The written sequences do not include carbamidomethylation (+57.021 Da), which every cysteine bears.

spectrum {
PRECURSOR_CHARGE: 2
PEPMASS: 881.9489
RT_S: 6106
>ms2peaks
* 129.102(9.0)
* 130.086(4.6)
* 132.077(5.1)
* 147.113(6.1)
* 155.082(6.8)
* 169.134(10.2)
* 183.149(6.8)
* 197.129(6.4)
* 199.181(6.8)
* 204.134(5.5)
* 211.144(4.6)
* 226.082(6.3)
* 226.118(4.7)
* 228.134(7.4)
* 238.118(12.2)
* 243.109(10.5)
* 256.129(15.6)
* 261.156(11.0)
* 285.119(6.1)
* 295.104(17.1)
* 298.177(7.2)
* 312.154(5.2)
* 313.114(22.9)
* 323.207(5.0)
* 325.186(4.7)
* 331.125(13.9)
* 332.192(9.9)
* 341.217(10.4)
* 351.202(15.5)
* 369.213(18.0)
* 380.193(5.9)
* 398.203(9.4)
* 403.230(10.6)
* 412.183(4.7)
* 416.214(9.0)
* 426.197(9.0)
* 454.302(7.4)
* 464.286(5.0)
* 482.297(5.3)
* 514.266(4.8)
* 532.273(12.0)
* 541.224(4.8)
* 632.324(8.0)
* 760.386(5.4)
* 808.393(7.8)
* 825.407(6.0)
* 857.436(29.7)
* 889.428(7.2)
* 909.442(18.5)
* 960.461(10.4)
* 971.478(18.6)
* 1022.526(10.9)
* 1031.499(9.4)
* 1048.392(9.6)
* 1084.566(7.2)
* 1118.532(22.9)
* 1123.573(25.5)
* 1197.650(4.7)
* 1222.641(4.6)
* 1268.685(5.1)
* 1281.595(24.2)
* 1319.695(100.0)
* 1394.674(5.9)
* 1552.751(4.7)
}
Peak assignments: y13 at 1281.595; y12 at 1118.532; b4 at 369.213; PGT internal at 256.129; b4-H2O at 351.202; PGT-H2O internal at 238.118; y6 at 532.273; y3 at 261.156; y5 at 403.230; y10 at 960.461; a4 at 341.217; y4 at 332.192; y11 at 1031.499; y1-H2O at 129.102; a5 at 454.302; y9 at 889.428; a2 at 183.149; y1 at 147.113; y17 2+ at 825.407; y14 at 1394.674; y2 at 204.134; y8 at 760.386; b5 at 482.297; b5-H2O at 464.286; y6-H2O at 514.266; y16 at 1552.751; b2 at 211.144; y1-NH3 at 130.086
Peptide call: LPGTIYSAAEEVEAAGGK (confidence 99%)
Theoretical neutral mass: 1761.8785 Da; Precursor error: +2.7 ppm; Share of listed intensity explained: 38%

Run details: Sampled organism(s): Dicentrarchus labrax. Sample conditions: material: liver; time: 85 days of feeding. Cleavage enzyme: trypsin. Instrument = Q Exactive.